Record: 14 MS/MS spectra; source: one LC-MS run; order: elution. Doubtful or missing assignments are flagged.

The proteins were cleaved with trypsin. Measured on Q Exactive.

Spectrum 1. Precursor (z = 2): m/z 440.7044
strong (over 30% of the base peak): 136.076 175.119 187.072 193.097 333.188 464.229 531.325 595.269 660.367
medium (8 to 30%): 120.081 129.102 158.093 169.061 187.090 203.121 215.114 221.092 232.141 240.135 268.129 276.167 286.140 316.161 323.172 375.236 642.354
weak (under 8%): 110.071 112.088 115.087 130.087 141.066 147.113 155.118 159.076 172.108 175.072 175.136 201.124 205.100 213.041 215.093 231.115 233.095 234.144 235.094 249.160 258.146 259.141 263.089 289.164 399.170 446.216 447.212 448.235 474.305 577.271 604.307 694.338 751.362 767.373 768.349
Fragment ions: nothing assigned
Interpretation: no reliable match

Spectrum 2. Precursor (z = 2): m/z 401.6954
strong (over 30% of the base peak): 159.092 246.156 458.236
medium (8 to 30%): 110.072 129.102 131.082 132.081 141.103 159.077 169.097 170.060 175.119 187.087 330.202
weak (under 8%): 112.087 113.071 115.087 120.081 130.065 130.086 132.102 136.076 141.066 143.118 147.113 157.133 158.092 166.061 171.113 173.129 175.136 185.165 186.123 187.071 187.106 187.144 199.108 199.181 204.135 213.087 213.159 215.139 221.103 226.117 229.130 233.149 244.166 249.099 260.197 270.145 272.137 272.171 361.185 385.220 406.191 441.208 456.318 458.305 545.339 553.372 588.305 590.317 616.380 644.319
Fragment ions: 175.119 [y1 +R] | 246.156 [y2 +A] | 361.185 [y3 +D] | 458.236 [y4 +P] | 644.319 [y5 +W] | 159.077 [b2 +SA] | 158.092 [y1-NH3] | 229.130 [y2-NH3] | 441.208 [y4-NH3] | 141.066 [b2-H2O] | 131.082 [a2] | 187.071 [internal-DA] | 213.087 [internal-PD] | 112.087 [immonium R-NH3] | 159.092 [immonium W]
Interpretation: SAWPDAR
Conf.: high, 85%
Share of listed intensity explained: 55%
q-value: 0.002

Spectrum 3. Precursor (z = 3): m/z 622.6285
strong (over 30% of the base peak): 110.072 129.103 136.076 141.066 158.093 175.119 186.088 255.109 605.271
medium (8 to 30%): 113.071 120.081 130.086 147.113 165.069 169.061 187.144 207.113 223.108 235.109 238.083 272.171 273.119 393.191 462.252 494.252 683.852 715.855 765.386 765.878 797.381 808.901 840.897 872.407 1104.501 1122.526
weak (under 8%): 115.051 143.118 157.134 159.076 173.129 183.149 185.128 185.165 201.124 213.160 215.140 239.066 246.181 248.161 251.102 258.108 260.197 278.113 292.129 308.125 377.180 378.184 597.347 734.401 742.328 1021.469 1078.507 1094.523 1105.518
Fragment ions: 175.119 [y1 +R] | 272.171 [y2 +P] | 494.252 [y7²⁺] | 715.855 [y12²⁺] | 797.381 [y13²⁺ +Y] | 840.897 [y14²⁺ +S] | 186.088 [b2 +NA] | 273.119 [b3 +S] | 462.252 [y7-CH4SO²⁺] | 683.852 [y12-CH4SO²⁺] | 765.386 [y13-CH4SO²⁺] | 808.901 [y14-CH4SO²⁺] | 169.061 [b2-NH3] | 255.109 [b3-H2O] | 158.093 [a2] | 141.066 [internal-AS-H2O] | 157.134 [internal-AL-CO] | 159.076 [internal-AS] | 173.129 [internal-LS-CO] | 185.128 [internal-AL] | 201.124 [internal-LS] | 223.108 [internal-SY-CO] | 251.102 [internal-SY] | 292.129 [internal-YGA] | 308.125 [internal-SYG] | 110.072 [immonium H] | 120.081 [immonium F] | 136.076 [immonium Y]
Interpretation: NASYGALSDHQFM[Oxidation]RPR
Conf.: moderate, 80%

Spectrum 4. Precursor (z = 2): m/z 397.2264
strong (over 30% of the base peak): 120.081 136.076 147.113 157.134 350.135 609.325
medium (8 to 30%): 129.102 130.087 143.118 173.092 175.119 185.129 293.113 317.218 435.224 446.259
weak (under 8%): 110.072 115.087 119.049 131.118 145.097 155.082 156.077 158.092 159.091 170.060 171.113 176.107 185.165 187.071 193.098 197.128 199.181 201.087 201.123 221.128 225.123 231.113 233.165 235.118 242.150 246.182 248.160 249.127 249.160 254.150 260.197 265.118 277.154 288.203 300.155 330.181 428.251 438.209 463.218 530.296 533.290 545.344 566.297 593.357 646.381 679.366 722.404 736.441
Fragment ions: 147.113 [y1 +K] | 260.197 [y2 +I] | 317.218 [y3 +G] | 446.259 [y4 +E] | 609.325 [y5 +Y] | 722.404 [y6 +L] | 185.129 [b2 +AL] | 129.102 [y1-H2O] | 130.087 [y1-NH3] | 428.251 [y4-H2O] | 330.181 [b3-H2O] | 157.134 [a2] | 143.118 [internal-GI-CO] | 171.113 [internal-GI] | 187.071 [internal-EG] | 249.160 [internal-LY-CO] | 265.118 [internal-YE-CO] | 277.154 [internal-LY] | 293.113 [internal-YE] | 300.155 [internal-EGI] | 350.135 [internal-YEG] | 463.218 [internal-LYEG] | 136.076 [immonium Y]
Interpretation: ALYEGIK
Conf.: high, 90%
Share of listed intensity explained: 72%

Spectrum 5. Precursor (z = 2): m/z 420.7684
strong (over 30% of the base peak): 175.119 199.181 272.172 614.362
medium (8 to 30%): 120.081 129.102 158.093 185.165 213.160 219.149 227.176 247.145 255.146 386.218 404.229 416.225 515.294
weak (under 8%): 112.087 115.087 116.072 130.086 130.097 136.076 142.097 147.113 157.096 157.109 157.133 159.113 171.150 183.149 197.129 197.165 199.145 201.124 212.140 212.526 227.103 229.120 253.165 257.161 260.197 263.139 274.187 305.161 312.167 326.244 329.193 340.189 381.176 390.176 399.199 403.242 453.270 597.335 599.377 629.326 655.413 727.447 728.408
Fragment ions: 175.119 [y1 +R] | 272.172 [y2 +P] | 329.193 [y3 +G] | 416.225 [y4 +S] | 515.294 [y5 +V] | 614.362 [y6 +V] | 727.447 [y7 +I] | 227.176 [b2 +II] | 326.244 [b3 +V] | 157.109 [y1-H2O] | 158.093 [y1-NH3] | 255.146 [y2-NH3] | 312.167 [y3-NH3] | 399.199 [y4-NH3] | 597.335 [y6-NH3] | 199.181 [a2] | 171.150 [internal-VV-CO] | 185.165 [internal-IV-CO] | 199.145 [internal-VV] | 213.160 [internal-IV] | 112.087 [immonium R-NH3]
Interpretation: IIVVSGPR
Conf.: very high, 99%
Share of listed intensity explained: 70%
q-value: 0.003

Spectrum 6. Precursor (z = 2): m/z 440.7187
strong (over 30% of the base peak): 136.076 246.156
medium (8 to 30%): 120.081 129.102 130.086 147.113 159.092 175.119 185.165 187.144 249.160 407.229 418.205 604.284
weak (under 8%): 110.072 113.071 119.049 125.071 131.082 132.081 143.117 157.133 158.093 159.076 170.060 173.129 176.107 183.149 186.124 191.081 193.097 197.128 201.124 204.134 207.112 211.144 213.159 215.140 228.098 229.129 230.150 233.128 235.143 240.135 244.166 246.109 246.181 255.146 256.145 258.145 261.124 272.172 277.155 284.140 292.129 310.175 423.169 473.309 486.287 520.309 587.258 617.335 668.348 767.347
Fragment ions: 175.119 [y1 +R] | 246.156 [y2 +A] | 418.205 [y4 +GD] | 604.284 [y5 +W] | 767.347 [y6 +Y] | 277.155 [b2 +LY] | 158.093 [y1-NH3] | 229.129 [y2-NH3] | 587.258 [y5-NH3] | 249.160 [a2] | 136.076 [immonium Y] | 159.092 [immonium W]
Interpretation: LYWGDAR
Conf.: low, 40%
Competing matches: IYWGDAR, low, 40%

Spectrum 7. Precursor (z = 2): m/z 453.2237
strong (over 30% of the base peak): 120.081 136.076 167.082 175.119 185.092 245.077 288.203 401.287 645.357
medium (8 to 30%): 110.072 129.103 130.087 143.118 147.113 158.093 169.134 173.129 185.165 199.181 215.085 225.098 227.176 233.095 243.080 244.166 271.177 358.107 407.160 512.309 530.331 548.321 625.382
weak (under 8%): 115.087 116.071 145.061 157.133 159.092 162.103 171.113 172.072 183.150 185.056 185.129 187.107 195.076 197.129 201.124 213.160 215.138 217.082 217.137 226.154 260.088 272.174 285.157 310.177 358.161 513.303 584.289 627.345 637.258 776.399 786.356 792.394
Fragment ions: 175.119 [y1 +R] | 288.203 [y2 +L] | 401.287 [y3 +I] | 530.331 [y4 +E] | 645.357 [y5 +D] | 776.399 [y6 +M] | 158.093 [y1-NH3] | 271.177 [y2-NH3] | 513.303 [y4-NH3] | 627.345 [y5-H2O] | 243.080 [b2-H2O] | 358.107 [b3-H2O] | 233.095 [a2] | 358.161 [internal-DEI]
Interpretation: EMDEILR
Conf.: very high, 98%
Share of listed intensity explained: 37%
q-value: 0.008

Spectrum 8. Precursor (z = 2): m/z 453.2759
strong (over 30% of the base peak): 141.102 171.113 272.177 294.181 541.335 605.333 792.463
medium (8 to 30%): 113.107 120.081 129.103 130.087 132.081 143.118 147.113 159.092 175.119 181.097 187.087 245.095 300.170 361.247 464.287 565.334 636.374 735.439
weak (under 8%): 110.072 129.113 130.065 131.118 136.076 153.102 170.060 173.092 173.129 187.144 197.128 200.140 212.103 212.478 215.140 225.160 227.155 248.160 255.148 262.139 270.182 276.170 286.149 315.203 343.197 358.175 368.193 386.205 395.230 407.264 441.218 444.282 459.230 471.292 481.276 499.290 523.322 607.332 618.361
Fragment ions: 147.113 [y1 +K] | 294.181 [y2 +F] | 407.264 [y3 +I] | 464.287 [y4 +G] | 792.463 [y7 +TQV] | 215.140 [b2 +LT] | 343.197 [b3 +Q] | 499.290 [b5 +VG] | 129.103 [y1-H2O] | 130.087 [y1-NH3] | 276.170 [y2-H2O] | 197.128 [b2-H2O] | 481.276 [b5-H2O] | 187.144 [a2] | 315.203 [a3] | 471.292 [a5] | 270.182 [internal-VGI] | 386.205 [internal-TQVG] | 120.081 [immonium F]
Interpretation: LTQVGIFK
Conf.: high, 95%
Share of listed intensity explained: 27%
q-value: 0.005

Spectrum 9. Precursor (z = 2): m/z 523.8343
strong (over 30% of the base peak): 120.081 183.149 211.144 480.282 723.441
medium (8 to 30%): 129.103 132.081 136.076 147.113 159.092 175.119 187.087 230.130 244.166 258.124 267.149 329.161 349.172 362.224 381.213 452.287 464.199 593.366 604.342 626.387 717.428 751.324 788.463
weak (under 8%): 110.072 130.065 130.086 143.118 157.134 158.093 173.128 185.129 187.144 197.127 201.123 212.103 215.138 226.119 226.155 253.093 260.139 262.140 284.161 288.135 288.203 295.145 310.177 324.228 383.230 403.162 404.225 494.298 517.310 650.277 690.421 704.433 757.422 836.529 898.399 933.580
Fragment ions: nothing assigned
Interpretation: no confident match

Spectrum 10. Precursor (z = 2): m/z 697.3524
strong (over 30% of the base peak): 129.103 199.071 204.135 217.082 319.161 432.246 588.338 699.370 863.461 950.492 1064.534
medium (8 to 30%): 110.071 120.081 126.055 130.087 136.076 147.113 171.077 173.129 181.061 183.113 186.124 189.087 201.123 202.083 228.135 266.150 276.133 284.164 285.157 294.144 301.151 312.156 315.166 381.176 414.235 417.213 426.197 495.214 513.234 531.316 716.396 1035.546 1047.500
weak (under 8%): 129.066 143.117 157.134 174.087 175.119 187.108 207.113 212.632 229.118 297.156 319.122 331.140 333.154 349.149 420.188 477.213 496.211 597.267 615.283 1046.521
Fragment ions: nothing assigned
Interpretation: no reliable match

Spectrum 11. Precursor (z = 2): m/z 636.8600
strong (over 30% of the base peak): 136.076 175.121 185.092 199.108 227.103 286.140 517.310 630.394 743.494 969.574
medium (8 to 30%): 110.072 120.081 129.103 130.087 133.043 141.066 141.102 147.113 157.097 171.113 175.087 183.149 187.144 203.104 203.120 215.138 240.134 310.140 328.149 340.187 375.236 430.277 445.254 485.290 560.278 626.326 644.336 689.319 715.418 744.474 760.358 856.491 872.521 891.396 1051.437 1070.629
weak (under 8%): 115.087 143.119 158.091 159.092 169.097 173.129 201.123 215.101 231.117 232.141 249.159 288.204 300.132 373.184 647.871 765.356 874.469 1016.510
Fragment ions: 175.121 [y1 +R] | 288.204 [y2 +L] | 430.277 [y4 +AA] | 517.310 [y5 +S] | 630.394 [y6 +L] | 872.521 [y8 +EI] | 969.574 [y9 +P] | 485.290 [y9²⁺] | 1070.629 [y10 +T] | 203.104 [b2 +TT] | 158.091 [y1-NH3] | 185.092 [b2-H2O] | 286.140 [b3-H2O] | 310.140 [internal-TPE-H2O] | 328.149 [internal-TPE] | 340.187 [internal-PEI]
Interpretation: TTTPEILSAALR
Conf.: very high, 98%
Share of listed intensity explained: 43%
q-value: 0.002

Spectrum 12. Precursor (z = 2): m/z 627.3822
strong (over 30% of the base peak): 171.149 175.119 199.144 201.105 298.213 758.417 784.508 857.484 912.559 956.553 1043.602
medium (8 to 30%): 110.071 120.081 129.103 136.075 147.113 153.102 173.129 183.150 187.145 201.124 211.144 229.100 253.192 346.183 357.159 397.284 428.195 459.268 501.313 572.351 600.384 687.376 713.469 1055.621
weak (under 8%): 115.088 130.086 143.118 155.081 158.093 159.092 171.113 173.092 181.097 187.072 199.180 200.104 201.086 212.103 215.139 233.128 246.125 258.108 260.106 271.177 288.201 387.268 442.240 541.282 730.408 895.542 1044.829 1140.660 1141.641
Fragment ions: 175.119 [y1 +R] | 346.183 [y3 +GN] | 459.268 [y4 +L] | 572.351 [y5 +L] | 687.376 [y6 +D] | 758.417 [y7 +A] | 857.484 [y8 +V] | 956.553 [y9 +V] | 298.213 [b3 +LLA] | 397.284 [b4 +V] | 158.093 [y1-NH3] | 442.240 [y4-NH3] | 199.180 [a2]
Interpretation: LLAVVADLLGNR
Conf.: low, 60%
Competing matches: LLVAVADLLGNR, very low, 15%

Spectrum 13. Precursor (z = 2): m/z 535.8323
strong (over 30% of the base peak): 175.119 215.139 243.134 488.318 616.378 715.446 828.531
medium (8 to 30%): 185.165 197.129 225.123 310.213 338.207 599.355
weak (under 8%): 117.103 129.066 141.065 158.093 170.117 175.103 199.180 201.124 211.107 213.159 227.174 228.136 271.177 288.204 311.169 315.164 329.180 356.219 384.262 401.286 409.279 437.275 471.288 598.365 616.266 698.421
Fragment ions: nothing assigned
Interpretation: no reliable match

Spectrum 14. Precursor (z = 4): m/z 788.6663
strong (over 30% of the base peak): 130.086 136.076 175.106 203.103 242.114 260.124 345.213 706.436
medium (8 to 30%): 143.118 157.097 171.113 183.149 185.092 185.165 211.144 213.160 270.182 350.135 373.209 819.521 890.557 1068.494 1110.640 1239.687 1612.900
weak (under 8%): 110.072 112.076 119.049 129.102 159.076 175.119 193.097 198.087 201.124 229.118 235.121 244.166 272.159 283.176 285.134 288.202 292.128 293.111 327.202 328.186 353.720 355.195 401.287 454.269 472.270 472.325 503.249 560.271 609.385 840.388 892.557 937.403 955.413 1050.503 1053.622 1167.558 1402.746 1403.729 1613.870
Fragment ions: nothing assigned
Interpretation: no reliable match